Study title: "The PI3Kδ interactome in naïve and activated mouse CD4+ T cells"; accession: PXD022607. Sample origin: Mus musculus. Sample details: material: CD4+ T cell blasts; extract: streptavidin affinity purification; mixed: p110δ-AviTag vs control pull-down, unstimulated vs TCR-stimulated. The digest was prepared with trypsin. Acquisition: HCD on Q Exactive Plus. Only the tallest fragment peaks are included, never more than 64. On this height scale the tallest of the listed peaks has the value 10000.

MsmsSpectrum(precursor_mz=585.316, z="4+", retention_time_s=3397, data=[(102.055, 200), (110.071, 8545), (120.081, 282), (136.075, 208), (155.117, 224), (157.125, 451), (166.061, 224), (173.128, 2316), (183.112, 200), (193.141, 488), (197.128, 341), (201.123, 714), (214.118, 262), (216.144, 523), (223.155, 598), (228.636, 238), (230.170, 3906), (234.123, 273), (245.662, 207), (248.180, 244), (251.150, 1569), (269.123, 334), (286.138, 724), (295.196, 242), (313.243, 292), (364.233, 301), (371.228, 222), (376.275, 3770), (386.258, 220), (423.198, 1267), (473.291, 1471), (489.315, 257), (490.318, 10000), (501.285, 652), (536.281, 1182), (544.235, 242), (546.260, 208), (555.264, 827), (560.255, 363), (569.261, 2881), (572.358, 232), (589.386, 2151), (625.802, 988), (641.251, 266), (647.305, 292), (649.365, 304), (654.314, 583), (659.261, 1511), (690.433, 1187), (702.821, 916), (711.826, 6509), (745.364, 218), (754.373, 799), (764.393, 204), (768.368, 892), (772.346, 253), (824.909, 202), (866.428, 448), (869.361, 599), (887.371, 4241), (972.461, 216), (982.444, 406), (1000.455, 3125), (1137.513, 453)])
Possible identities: {"EREEDIDLHLGDILTVNK[TMT6plex]": "very high"}
Modifications: a TMT 6/10/11-plex tag on K18
Backbone bonds with an ion: 14 of 17
Protein: Phosphatidylinositol 3-kinase regulatory subunit alpha (Pik3r1, P26450)
Organism: Mus musculus
Residues whose order the peaks leave open: E1-E4
Labelled peaks: 376.275 -> y1, 490.318 -> y2, 245.662 -> y2(2+), 589.386 -> y3, 295.196 -> y3(2+), 690.433 -> y4, 544.235 -> b4, 659.261 -> b5, 772.346 -> b6, 887.371 -> b7, 1000.455 -> b8, 1137.513 -> b9, 569.261 -> b9(2+), 625.802 -> b10(2+), 654.314 -> b11(2+), 711.826 -> b12(2+), 768.368 -> b13(2+), 824.909 -> b14(2+), 473.291 -> y2-NH3, 572.358 -> y3-NH3, 269.123 -> b2-NH3, 641.251 -> b5-H2O, 869.361 -> b7-H2O, 982.444 -> b8-H2O, 560.255 -> b9-H2O(2+), 702.821 -> b12-H2O(2+), 866.428 -> b15-H2O(2+), 102.055 -> a1, 972.461 -> a8, 173.128 -> int TV-CO, 183.112 -> int TV-H2O, 201.123 -> int TV, 214.118 -> int VN, 223.155 -> int LH-CO, 251.150 -> int LH, 286.138 -> int LGD, 364.233 -> int LHL, 423.198 -> int HLGD, 110.071 -> H immonium, 230.170 -> cleaved tag